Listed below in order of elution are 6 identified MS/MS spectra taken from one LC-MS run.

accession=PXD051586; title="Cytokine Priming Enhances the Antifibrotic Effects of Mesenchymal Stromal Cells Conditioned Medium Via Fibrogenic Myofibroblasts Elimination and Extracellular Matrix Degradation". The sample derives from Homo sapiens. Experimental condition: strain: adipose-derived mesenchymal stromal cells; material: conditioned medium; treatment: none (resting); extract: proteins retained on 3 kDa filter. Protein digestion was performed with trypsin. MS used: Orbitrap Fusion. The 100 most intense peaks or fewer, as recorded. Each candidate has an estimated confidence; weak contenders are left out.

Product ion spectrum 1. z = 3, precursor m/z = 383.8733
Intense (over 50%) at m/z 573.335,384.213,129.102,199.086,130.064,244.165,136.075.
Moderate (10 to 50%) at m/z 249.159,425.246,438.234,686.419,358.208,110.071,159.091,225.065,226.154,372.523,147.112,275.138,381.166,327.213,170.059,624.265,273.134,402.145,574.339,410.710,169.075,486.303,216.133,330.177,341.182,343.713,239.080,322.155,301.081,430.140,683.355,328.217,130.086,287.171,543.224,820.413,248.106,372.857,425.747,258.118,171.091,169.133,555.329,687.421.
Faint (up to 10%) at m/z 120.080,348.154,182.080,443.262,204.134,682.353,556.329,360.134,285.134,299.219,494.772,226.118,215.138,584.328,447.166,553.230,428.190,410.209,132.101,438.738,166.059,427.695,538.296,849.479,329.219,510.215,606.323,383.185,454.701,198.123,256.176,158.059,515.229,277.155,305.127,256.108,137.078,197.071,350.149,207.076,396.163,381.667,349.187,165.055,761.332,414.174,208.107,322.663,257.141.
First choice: NWYISKNPK
How sure: almost certain, 99%
Peak assignments: 129.102 is y1-H2O; 130.086 is y1-NH3; 136.075 is immonium Y; 137.078 is immonium Y 13C; 147.112 is y1; 159.091 is immonium W; 226.154 is y2-H2O; 244.165 is y2; 273.134 is a2; 287.171 is y5^2; 329.219 is int(ISK); 330.177 is int(SKN); 341.182 is y3-NH3; 343.713 is y6^2; 358.208 is y3; 425.246 is y7^2; 425.747 is y7^2 13C; 443.262 is int(ISKN); 447.166 is b3-NH3; 486.303 is y4; 555.329 is y5-H2O; 573.335 is y5; 574.339 is y5 13C; 686.419 is y6; 687.421 is y6 13C; 849.479 is y7

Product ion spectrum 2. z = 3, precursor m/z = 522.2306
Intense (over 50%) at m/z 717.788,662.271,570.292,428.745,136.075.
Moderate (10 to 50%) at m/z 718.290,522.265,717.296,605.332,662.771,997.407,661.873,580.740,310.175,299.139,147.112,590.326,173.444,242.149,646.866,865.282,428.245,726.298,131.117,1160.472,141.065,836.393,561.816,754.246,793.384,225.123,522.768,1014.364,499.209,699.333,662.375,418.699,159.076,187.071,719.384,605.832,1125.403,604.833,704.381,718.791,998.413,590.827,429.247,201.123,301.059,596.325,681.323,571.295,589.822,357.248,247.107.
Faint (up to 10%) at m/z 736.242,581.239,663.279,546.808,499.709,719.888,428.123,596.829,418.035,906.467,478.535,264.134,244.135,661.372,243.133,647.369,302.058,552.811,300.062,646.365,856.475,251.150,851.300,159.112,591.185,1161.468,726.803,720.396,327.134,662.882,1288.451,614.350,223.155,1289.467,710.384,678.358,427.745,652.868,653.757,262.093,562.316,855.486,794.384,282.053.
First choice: IQYYC(+58.01)HEPYYK
How sure: almost certain, 99%
Peak assignments: 136.075 is immonium Y; 147.112 is y1; 225.123 is b2-NH3; 242.149 is b2; 299.139 is int(YY-CO); 310.175 is y2; 327.134 is int(YY); 418.699 is y6^2; 428.123 is int(C(+58.01)HE); 499.209 is y7^2; 499.709 is y7^2 13C; 570.292 is y4; 571.295 is y4 13C; 580.740 is y8^2; 581.239 is y8^2 13C; 591.185 is int(YC(+58.01)HE); 653.757 is y9-NH3^2; 662.271 is y9^2; 662.771 is y9^2 13C; 663.279 is y9^2 13C2; 681.323 is y5-H2O; 699.333 is y5; 717.296 is y10-H2O^2; 717.788 is y10-NH3^2; 718.290 is y10-NH3^2 13C; 718.791 is y10-NH3^2 13C2; 726.298 is y10^2; 726.803 is y10^2 13C; 836.393 is y6; 997.407 is y7; 998.413 is y7 13C; 1160.472 is y8; 1161.468 is y8 13C

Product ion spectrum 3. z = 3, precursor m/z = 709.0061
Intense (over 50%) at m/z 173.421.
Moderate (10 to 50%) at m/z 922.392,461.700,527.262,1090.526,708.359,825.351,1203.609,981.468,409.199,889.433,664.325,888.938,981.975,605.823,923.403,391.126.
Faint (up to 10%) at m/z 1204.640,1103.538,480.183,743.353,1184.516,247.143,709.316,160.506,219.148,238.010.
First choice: YGQTIRPIC(+58.01)LPC(+58.01)TEGTTR
How sure: highly likely, 90%
Peak assignments: 461.700 is y8^2; 664.325 is y6; 825.351 is y7; 888.938 is y15^2; 889.433 is y15^2 13C; 922.392 is y8; 923.403 is y8 13C; 981.468 is y17^2; 981.975 is y17^2 13C; 1090.526 is b9; 1203.609 is b10

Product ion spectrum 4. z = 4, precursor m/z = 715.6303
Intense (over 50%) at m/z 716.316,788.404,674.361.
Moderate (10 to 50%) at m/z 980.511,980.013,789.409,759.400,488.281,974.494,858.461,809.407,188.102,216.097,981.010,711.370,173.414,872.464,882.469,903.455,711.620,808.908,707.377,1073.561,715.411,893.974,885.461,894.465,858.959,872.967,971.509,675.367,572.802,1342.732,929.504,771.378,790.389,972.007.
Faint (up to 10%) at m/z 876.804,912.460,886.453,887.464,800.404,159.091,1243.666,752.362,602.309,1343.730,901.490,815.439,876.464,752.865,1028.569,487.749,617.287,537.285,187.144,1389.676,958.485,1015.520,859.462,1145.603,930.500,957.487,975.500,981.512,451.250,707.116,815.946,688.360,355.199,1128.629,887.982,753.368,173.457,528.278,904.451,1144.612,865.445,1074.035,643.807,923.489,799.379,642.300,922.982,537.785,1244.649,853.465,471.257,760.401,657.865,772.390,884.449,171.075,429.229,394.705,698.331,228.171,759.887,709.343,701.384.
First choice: NTPEKGYLAVAVVKTSDANINWNNLK
How sure: almost certain, 99%
Peak assignments: 159.091 is immonium W; 188.102 is a2; 216.097 is b2; 228.171 is int(VK); 355.199 is int(PEK); 394.705 is y6^2; 451.250 is y7^2; 471.257 is y4-NH3; 487.749 is b9^2; 488.281 is y4; 528.278 is b10-H2O^2; 537.285 is b10^2; 537.785 is b10^2 13C; 572.802 is b11^2; 674.361 is y5; 675.367 is y5 13C; 688.360 is int(PEKGYL); 711.370 is prec-NH3^4; 711.620 is prec-NH3^4 13C; 771.378 is y6-NH3; 788.404 is y6; 789.409 is y6 13C; 800.404 is y14-NH3^2; 858.461 is y15^2; 858.959 is y15^2 13C; 859.462 is y15^2 13C2; 893.974 is y16^2; 901.490 is y7; 903.455 is b8; 904.451 is b8 13C; 922.982 is b18^2; 923.489 is b18^2 13C; 974.494 is b9; 975.500 is b9 13C; 980.013 is b19^2; 980.511 is b19^2 13C; 981.010 is b19^2 13C2; 981.512 is b19^2 13C3; 1015.520 is y8; 1073.561 is b10; 1145.603 is y21^2; 1243.666 is b12; 1342.732 is b13; 1343.730 is b13 13C; 1389.676 is y12

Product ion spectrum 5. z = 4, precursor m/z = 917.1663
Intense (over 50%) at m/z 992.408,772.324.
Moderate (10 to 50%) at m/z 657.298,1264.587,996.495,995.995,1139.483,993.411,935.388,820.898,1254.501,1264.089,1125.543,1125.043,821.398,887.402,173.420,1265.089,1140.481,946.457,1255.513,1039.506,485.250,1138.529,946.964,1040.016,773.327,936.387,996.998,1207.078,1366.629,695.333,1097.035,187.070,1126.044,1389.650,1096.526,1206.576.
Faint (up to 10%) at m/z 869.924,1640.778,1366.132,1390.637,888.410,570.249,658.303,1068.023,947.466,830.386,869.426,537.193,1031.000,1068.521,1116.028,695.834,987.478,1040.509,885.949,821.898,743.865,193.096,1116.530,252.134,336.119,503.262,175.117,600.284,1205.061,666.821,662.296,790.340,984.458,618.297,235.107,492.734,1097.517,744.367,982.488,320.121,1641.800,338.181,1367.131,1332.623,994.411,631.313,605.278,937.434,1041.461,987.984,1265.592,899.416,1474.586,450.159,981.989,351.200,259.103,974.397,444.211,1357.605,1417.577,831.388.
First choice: GPQGHQGPAGPPGPPGPPGPPGVSGGGYDFGYDGDFYR
How sure: highly likely, 95%
Peak assignments: 175.117 is y1; 252.134 is int(GPP); 259.103 is int(SGGG); 320.121 is int(DFG); 336.119 is int(GYD); 338.181 is y2; 351.200 is int(PPGV); 444.211 is b10^2; 485.250 is y3; 492.734 is b11^2; 503.262 is int(PPGPPG); 570.249 is y9^2; 600.284 is y4; 605.278 is b6; 618.297 is b14^2; 657.298 is y5; 658.303 is y5 13C; 662.296 is b7; 666.821 is b15^2; 695.333 is b16^2; 695.834 is b16^2 13C; 743.865 is b17^2; 744.367 is b17^2 13C; 772.324 is y6; 773.327 is y6 13C; 820.898 is b19^2; 821.398 is b19^2 13C; 821.898 is b19^2 13C2; 830.386 is b9; 831.388 is b9 13C; 869.426 is b20^2; 869.924 is b20^2 13C; 887.402 is b10; 888.410 is b10 13C; 935.388 is y7; 936.387 is y7 13C; 946.457 is b22^2; 946.964 is b22^2 13C; 947.466 is b22^2 13C2; 974.397 is y8-H2O; 984.458 is b11; 987.478 is b23-NH3^2; 987.984 is b23-NH3^2 13C; 992.408 is y8; 993.411 is y8 13C; 994.411 is y8 13C2; 995.995 is b23^2; 996.495 is b23^2 13C; 996.998 is b23^2 13C2; 1031.000 is b24-NH3^2; 1039.506 is b24^2; 1040.016 is b24^2 13C; 1040.509 is b24^2 13C2; 1068.023 is b25^2; 1068.521 is b25^2 13C; 1096.526 is b26^2; 1097.035 is b26^2 13C; 1116.028 is b27-H2O^2; 1116.530 is b27-H2O^2 13C; 1125.043 is b27^2; 1125.543 is b27^2 13C; 1126.044 is b27^2 13C2; 1138.529 is b13; 1139.483 is y9; 1140.481 is y9 13C; 1206.576 is b28^2; 1207.078 is b28^2 13C; 1254.501 is y10; 1255.513 is y10 13C; 1264.089 is b29^2; 1264.587 is b29^2 13C; 1265.089 is b29^2 13C2; 1265.592 is b29^2 13C3; 1332.623 is b15; 1357.605 is b31-NH3^2; 1366.132 is b31^2; 1366.629 is b31^2 13C; 1367.131 is b31^2 13C2; 1389.650 is b16; 1417.577 is y11; 1474.586 is y12; 1640.778 is b19

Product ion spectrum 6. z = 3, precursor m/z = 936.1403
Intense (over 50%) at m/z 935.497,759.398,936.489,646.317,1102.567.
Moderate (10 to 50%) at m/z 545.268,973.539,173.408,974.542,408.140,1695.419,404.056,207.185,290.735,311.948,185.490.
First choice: DYEVDATLKSLNNQIETLLTPEGSR
How sure: highly likely, 90%
Peak assignments: 408.140 is b3; 545.268 is y5; 646.317 is y6; 759.398 is y7; 973.539 is y9; 974.542 is y9 13C; 1102.567 is y10